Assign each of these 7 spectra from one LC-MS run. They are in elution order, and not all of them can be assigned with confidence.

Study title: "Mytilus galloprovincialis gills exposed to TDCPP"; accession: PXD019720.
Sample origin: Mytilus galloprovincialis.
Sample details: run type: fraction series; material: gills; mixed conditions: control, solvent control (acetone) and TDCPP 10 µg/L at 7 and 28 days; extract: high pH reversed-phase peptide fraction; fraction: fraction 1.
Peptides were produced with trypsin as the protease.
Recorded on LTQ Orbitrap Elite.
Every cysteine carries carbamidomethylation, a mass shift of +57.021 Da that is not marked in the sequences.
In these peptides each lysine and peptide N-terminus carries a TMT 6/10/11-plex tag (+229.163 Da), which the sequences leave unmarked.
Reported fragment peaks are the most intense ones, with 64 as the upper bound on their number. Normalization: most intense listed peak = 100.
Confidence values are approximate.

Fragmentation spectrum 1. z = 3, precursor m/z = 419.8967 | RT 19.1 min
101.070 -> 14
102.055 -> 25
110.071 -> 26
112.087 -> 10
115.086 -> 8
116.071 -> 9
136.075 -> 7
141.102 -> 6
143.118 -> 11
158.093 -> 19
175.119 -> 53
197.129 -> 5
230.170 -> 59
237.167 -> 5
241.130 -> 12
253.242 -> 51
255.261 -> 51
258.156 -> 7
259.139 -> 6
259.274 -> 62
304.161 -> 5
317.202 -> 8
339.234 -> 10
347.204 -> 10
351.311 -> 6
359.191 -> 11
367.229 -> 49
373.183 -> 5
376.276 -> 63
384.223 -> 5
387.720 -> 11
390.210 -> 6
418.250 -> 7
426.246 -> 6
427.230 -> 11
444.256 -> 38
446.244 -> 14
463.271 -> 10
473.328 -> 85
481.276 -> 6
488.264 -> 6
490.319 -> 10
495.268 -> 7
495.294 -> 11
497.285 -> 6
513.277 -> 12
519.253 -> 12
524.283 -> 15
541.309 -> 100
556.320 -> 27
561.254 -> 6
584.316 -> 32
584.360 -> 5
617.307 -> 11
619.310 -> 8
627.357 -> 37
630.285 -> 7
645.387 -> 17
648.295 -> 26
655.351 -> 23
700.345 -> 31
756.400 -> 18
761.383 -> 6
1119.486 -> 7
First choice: SERDPPTAR
Confidence: strong
Measured neutral mass: 1256.668 Da
Fragment annotation:
101.070 -> 14 [unknown]
102.055 -> 25 [imm E]
110.071 -> 26 [unknown]
112.087 -> 10 [imm R-NH3]
115.086 -> 8 [unknown]
116.071 -> 9 [unknown]
136.075 -> 7 [unknown]
141.102 -> 6 [unknown]
143.118 -> 11 [unknown]
158.093 -> 19 [y1-NH3]
175.119 -> 53 [y1]
197.129 -> 5 [unknown]
230.170 -> 59 [whole tag]
237.167 -> 5 [unknown]
241.130 -> 12 [unknown]
253.242 -> 51 [unknown]
255.261 -> 51 [unknown]
258.156 -> 7 [unknown]
259.139 -> 6 [unknown]
259.274 -> 62 [unknown]
304.161 -> 5 [unknown]
317.202 -> 8 [b1]
339.234 -> 10 [unknown]
347.204 -> 10 [y3]
351.311 -> 6 [unknown]
359.191 -> 11 [b4²⁺]
367.229 -> 49 [unknown]
373.183 -> 5 [unknown]
376.276 -> 63 [unknown]
384.223 -> 5 [unknown]
387.720 -> 11 [unknown]
390.210 -> 6 [unknown]
418.250 -> 7 [a2]
426.246 -> 6 [y4-H2O]
427.230 -> 11 [y4-NH3]
444.256 -> 38 [y4]
446.244 -> 14 [b2]
463.271 -> 10 [unknown]
473.328 -> 85 [unknown]
481.276 -> 6 [unknown]
488.264 -> 6 [unknown]
490.319 -> 10 [unknown]
495.268 -> 7 [unknown]
495.294 -> 11 [unknown]
497.285 -> 6 [unknown]
513.277 -> 12 [unknown]
519.253 -> 12 [unknown]
524.283 -> 15 [y5-NH3]
541.309 -> 100 [y5]
556.320 -> 27 [unknown]
561.254 -> 6 [unknown]
584.316 -> 32 [unknown]
584.360 -> 5 [unknown]
617.307 -> 11 [unknown]
619.310 -> 8 [unknown]
627.357 -> 37 [unknown]
630.285 -> 7 [unknown]
645.387 -> 17 [unknown]
648.295 -> 26 [unknown]
655.351 -> 23 [unknown]
700.345 -> 31 [b4-NH3]
756.400 -> 18 [unknown]
761.383 -> 6 [unknown]
1119.486 -> 7 [unknown]

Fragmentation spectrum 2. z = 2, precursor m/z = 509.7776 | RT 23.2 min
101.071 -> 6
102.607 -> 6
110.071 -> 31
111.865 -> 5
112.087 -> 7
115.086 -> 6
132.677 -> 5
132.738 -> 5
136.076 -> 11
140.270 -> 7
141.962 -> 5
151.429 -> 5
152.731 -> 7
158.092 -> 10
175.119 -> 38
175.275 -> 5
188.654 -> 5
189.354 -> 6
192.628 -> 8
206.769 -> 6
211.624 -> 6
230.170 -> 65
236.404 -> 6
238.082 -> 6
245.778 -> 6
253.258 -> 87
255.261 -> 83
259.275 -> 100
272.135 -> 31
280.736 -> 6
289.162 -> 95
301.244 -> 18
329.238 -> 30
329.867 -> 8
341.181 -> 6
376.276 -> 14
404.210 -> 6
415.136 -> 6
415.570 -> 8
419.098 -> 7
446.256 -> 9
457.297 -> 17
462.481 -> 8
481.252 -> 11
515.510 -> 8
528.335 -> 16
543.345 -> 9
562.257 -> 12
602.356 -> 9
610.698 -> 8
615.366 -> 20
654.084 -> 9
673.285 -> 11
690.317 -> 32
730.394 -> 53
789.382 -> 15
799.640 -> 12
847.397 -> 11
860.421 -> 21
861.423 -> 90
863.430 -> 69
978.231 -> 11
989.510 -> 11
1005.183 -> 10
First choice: VQASDNR
Confidence: moderate
Measured neutral mass: 1017.541 Da
Fragment annotation:
101.071 -> 6 [imm Q]
102.607 -> 6 [unknown]
110.071 -> 31 [unknown]
111.865 -> 5 [unknown]
112.087 -> 7 [imm R-NH3]
115.086 -> 6 [unknown]
132.677 -> 5 [unknown]
132.738 -> 5 [unknown]
136.076 -> 11 [unknown]
140.270 -> 7 [unknown]
141.962 -> 5 [unknown]
151.429 -> 5 [unknown]
152.731 -> 7 [unknown]
158.092 -> 10 [y1-NH3]
175.119 -> 38 [y1]
175.275 -> 5 [unknown]
188.654 -> 5 [unknown]
189.354 -> 6 [unknown]
192.628 -> 8 [unknown]
206.769 -> 6 [unknown]
211.624 -> 6 [unknown]
230.170 -> 65 [whole tag]
236.404 -> 6 [unknown]
238.082 -> 6 [unknown]
245.778 -> 6 [unknown]
253.258 -> 87 [unknown]
255.261 -> 83 [unknown]
259.275 -> 100 [unknown]
272.135 -> 31 [y2-NH3]
280.736 -> 6 [unknown]
289.162 -> 95 [y2]
301.244 -> 18 [a1]
329.238 -> 30 [b1]
329.867 -> 8 [unknown]
341.181 -> 6 [unknown]
376.276 -> 14 [unknown]
404.210 -> 6 [unknown]
415.136 -> 6 [unknown]
415.570 -> 8 [unknown]
419.098 -> 7 [unknown]
446.256 -> 9 [unknown]
457.297 -> 17 [b2]
462.481 -> 8 [unknown]
481.252 -> 11 [unknown]
515.510 -> 8 [unknown]
528.335 -> 16 [b3]
543.345 -> 9 [unknown]
562.257 -> 12 [y5]
602.356 -> 9 [unknown]
610.698 -> 8 [unknown]
615.366 -> 20 [b4]
654.084 -> 9 [unknown]
673.285 -> 11 [y6-NH3]
690.317 -> 32 [y6]
730.394 -> 53 [b5]
789.382 -> 15 [unknown]
799.640 -> 12 [unknown]
847.397 -> 11 [unknown]
860.421 -> 21 [unknown]
861.423 -> 90 [unknown]
863.430 -> 69 [unknown]
978.231 -> 11 [unknown]
989.510 -> 11 [unknown]
1005.183 -> 10 [unknown]

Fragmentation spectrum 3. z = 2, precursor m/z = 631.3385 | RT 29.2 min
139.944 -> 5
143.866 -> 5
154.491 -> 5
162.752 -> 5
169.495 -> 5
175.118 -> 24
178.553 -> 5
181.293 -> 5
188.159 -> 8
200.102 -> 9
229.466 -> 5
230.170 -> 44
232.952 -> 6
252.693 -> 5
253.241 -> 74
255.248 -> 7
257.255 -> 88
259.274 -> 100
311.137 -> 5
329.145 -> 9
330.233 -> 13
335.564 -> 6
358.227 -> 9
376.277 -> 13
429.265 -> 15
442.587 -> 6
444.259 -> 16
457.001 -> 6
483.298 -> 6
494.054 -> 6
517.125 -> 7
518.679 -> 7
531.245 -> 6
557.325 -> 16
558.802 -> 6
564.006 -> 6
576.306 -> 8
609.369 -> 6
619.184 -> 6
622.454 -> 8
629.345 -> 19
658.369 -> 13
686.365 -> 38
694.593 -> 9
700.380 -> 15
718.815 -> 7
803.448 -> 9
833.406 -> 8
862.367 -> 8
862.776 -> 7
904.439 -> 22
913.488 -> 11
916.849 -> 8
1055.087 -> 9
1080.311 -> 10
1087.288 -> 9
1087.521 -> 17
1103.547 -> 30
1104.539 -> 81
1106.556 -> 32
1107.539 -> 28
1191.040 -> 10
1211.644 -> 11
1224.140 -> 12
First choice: QAQEINSSR
Confidence: moderate
Measured neutral mass: 1260.662 Da
Fragment annotation:
139.944 -> 5 [unknown]
143.866 -> 5 [unknown]
154.491 -> 5 [unknown]
162.752 -> 5 [unknown]
169.495 -> 5 [unknown]
175.118 -> 24 [y1]
178.553 -> 5 [unknown]
181.293 -> 5 [unknown]
188.159 -> 8 [unknown]
200.102 -> 9 [unknown]
229.466 -> 5 [unknown]
230.170 -> 44 [whole tag]
232.952 -> 6 [unknown]
252.693 -> 5 [unknown]
253.241 -> 74 [unknown]
255.248 -> 7 [unknown]
257.255 -> 88 [unknown]
259.274 -> 100 [unknown]
311.137 -> 5 [unknown]
329.145 -> 9 [unknown]
330.233 -> 13 [a1]
335.564 -> 6 [unknown]
358.227 -> 9 [b1]
376.277 -> 13 [unknown]
429.265 -> 15 [b2]
442.587 -> 6 [unknown]
444.259 -> 16 [unknown]
457.001 -> 6 [unknown]
483.298 -> 6 [unknown]
494.054 -> 6 [unknown]
517.125 -> 7 [unknown]
518.679 -> 7 [unknown]
531.245 -> 6 [unknown]
557.325 -> 16 [b3]
558.802 -> 6 [unknown]
564.006 -> 6 [unknown]
576.306 -> 8 [y5]
609.369 -> 6 [unknown]
619.184 -> 6 [unknown]
622.454 -> 8 [unknown]
629.345 -> 19 [unknown]
658.369 -> 13 [a4]
686.365 -> 38 [b4]
694.593 -> 9 [unknown]
700.380 -> 15 [unknown]
718.815 -> 7 [unknown]
803.448 -> 9 [unknown]
833.406 -> 8 [y7]
862.367 -> 8 [unknown]
862.776 -> 7 [unknown]
904.439 -> 22 [y8]
913.488 -> 11 [b6]
916.849 -> 8 [unknown]
1055.087 -> 9 [unknown]
1080.311 -> 10 [unknown]
1087.288 -> 9 [unknown]
1087.521 -> 17 [unknown]
1103.547 -> 30 [unknown]
1104.539 -> 81 [unknown]
1106.556 -> 32 [unknown]
1107.539 -> 28 [unknown]
1191.040 -> 10 [unknown]
1211.644 -> 11 [unknown]
1224.140 -> 12 [unknown]

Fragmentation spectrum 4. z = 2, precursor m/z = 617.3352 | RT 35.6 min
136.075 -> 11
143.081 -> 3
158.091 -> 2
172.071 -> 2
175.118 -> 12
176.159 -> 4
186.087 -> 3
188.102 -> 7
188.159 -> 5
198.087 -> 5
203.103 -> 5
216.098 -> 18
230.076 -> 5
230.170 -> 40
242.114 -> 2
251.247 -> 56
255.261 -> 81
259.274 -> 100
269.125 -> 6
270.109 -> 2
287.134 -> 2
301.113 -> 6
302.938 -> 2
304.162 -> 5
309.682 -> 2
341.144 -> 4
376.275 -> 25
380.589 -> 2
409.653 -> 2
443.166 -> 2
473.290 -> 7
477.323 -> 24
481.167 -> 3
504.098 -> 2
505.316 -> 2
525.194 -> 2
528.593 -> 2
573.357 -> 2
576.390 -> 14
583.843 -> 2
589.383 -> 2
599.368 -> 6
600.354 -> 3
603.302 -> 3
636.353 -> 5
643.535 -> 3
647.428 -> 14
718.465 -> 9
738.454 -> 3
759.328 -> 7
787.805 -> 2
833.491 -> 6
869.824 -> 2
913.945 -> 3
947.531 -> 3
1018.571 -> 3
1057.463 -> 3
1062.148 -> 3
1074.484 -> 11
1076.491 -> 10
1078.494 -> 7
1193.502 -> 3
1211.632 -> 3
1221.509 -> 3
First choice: no peptide assigned
Measured neutral mass: 1232.656 Da

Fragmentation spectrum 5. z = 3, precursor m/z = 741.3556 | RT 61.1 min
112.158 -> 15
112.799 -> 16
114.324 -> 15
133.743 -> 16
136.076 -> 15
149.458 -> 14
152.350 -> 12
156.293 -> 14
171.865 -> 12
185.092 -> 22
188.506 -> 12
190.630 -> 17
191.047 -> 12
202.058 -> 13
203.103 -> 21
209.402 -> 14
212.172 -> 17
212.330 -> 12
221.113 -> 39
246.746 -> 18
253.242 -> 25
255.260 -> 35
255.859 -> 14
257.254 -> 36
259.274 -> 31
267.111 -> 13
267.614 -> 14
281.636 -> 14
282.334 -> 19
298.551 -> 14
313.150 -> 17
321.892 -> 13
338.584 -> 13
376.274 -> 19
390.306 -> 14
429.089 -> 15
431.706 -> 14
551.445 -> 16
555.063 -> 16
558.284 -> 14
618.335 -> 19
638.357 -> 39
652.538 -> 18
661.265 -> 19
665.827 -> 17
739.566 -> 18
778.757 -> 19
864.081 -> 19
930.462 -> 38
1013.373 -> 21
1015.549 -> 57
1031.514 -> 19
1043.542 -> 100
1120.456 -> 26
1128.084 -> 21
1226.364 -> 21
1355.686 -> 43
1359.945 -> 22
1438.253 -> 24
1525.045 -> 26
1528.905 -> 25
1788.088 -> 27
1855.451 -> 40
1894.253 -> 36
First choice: RHDEYLPTNSEGNSATTT
Confidence: moderate
Measured neutral mass: 2221.045 Da
Fragment annotation:
112.158 -> 15 [unknown]
112.799 -> 16 [unknown]
114.324 -> 15 [unknown]
133.743 -> 16 [unknown]
136.076 -> 15 [imm Y]
149.458 -> 14 [unknown]
152.350 -> 12 [unknown]
156.293 -> 14 [unknown]
171.865 -> 12 [unknown]
185.092 -> 22 [unknown]
188.506 -> 12 [unknown]
190.630 -> 17 [unknown]
191.047 -> 12 [unknown]
202.058 -> 13 [unknown]
203.103 -> 21 [y2-H2O]
209.402 -> 14 [unknown]
212.172 -> 17 [unknown]
212.330 -> 12 [unknown]
221.113 -> 39 [y2]
246.746 -> 18 [unknown]
253.242 -> 25 [unknown]
255.260 -> 35 [unknown]
255.859 -> 14 [unknown]
257.254 -> 36 [unknown]
259.274 -> 31 [unknown]
267.111 -> 13 [unknown]
267.614 -> 14 [unknown]
281.636 -> 14 [unknown]
282.334 -> 19 [unknown]
298.551 -> 14 [unknown]
313.150 -> 17 [PTN internal]
321.892 -> 13 [unknown]
338.584 -> 13 [unknown]
376.274 -> 19 [unknown]
390.306 -> 14 [unknown]
429.089 -> 15 [unknown]
431.706 -> 14 [unknown]
551.445 -> 16 [unknown]
555.063 -> 16 [unknown]
558.284 -> 14 [unknown]
618.335 -> 19 [unknown]
638.357 -> 39 [b3]
652.538 -> 18 [unknown]
661.265 -> 19 [unknown]
665.827 -> 17 [unknown]
739.566 -> 18 [unknown]
778.757 -> 19 [unknown]
864.081 -> 19 [unknown]
930.462 -> 38 [b5]
1013.373 -> 21 [unknown]
1015.549 -> 57 [a6]
1031.514 -> 19 [unknown]
1043.542 -> 100 [b6]
1120.456 -> 26 [unknown]
1128.084 -> 21 [unknown]
1226.364 -> 21 [unknown]
1355.686 -> 43 [b9]
1359.945 -> 22 [unknown]
1438.253 -> 24 [unknown]
1525.045 -> 26 [unknown]
1528.905 -> 25 [unknown]
1788.088 -> 27 [unknown]
1855.451 -> 40 [unknown]
1894.253 -> 36 [unknown]

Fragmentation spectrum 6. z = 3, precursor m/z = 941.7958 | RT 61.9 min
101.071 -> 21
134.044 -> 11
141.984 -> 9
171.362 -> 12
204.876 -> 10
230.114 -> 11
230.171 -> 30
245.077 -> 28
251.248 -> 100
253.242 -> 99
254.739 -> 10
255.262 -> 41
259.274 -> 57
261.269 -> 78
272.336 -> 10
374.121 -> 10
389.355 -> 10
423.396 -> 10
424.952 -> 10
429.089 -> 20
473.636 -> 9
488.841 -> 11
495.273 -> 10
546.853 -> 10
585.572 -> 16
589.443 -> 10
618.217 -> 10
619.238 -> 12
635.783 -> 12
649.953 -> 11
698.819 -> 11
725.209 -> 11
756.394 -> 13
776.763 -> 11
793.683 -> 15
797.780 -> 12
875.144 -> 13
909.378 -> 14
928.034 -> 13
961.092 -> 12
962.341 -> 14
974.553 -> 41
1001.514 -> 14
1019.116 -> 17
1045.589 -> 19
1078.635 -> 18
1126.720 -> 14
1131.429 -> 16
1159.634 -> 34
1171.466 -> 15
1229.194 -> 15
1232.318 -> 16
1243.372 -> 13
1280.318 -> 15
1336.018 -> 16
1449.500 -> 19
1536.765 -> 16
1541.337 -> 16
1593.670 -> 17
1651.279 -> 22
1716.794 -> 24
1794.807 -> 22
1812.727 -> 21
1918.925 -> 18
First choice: KEEEANAENKEDTQQEED
Confidence: weak
Measured neutral mass: 2822.366 Da
Fragment annotation:
101.071 -> 21 [imm Q]
134.044 -> 11 [y1]
141.984 -> 9 [unknown]
171.362 -> 12 [unknown]
204.876 -> 10 [unknown]
230.114 -> 11 [unknown]
230.171 -> 30 [whole tag]
245.077 -> 28 [y2-H2O]
251.248 -> 100 [unknown]
253.242 -> 99 [unknown]
254.739 -> 10 [unknown]
255.262 -> 41 [unknown]
259.274 -> 57 [unknown]
261.269 -> 78 [unknown]
272.336 -> 10 [unknown]
374.121 -> 10 [y3-H2O]
389.355 -> 10 [unknown]
423.396 -> 10 [unknown]
424.952 -> 10 [unknown]
429.089 -> 20 [unknown]
473.636 -> 9 [unknown]
488.841 -> 11 [unknown]
495.273 -> 10 [unknown]
546.853 -> 10 [unknown]
585.572 -> 16 [unknown]
589.443 -> 10 [unknown]
618.217 -> 10 [unknown]
619.238 -> 12 [unknown]
635.783 -> 12 [unknown]
649.953 -> 11 [unknown]
698.819 -> 11 [unknown]
725.209 -> 11 [unknown]
756.394 -> 13 [unknown]
776.763 -> 11 [unknown]
793.683 -> 15 [unknown]
797.780 -> 12 [unknown]
875.144 -> 13 [unknown]
909.378 -> 14 [unknown]
928.034 -> 13 [unknown]
961.092 -> 12 [unknown]
962.341 -> 14 [unknown]
974.553 -> 41 [b4]
1001.514 -> 14 [unknown]
1019.116 -> 17 [unknown]
1045.589 -> 19 [b5]
1078.635 -> 18 [unknown]
1126.720 -> 14 [unknown]
1131.429 -> 16 [unknown]
1159.634 -> 34 [b6]
1171.466 -> 15 [unknown]
1229.194 -> 15 [unknown]
1232.318 -> 16 [unknown]
1243.372 -> 13 [unknown]
1280.318 -> 15 [unknown]
1336.018 -> 16 [unknown]
1449.500 -> 19 [unknown]
1536.765 -> 16 [unknown]
1541.337 -> 16 [unknown]
1593.670 -> 17 [unknown]
1651.279 -> 22 [unknown]
1716.794 -> 24 [unknown]
1794.807 -> 22 [unknown]
1812.727 -> 21 [unknown]
1918.925 -> 18 [unknown]

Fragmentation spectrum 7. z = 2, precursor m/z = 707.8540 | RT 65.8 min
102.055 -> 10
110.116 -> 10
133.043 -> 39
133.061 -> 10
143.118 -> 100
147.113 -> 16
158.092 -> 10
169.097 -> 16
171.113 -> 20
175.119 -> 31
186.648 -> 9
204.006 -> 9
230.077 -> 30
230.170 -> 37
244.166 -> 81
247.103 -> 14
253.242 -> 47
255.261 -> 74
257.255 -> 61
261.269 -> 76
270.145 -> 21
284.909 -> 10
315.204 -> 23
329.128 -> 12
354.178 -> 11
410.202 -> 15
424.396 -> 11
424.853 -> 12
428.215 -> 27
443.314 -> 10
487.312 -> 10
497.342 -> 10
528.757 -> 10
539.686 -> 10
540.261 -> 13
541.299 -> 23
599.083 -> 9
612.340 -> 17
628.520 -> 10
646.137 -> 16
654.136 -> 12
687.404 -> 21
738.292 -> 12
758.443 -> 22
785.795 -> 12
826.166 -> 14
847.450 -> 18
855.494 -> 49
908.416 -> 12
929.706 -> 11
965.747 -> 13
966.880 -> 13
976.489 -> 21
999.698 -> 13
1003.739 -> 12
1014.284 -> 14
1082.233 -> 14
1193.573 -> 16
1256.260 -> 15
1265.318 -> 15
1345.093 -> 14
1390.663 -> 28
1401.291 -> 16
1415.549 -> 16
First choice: no peptide assigned
Measured neutral mass: 1413.693 Da